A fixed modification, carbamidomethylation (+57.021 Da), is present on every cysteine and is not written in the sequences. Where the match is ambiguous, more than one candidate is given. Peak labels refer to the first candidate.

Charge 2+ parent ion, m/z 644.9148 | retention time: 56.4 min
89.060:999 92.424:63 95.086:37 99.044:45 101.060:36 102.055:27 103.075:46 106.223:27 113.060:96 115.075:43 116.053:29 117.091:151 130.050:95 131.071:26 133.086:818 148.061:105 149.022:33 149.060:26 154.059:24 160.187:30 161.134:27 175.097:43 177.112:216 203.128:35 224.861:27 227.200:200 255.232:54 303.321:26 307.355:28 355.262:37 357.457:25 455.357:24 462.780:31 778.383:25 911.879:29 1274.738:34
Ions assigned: no assignments
Putative peptide: unknown

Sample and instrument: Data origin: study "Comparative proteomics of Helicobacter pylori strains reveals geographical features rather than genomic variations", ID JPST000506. Experimental condition: organism: Helicobacter pylori. Proteins were subjected to digestion with trypsin.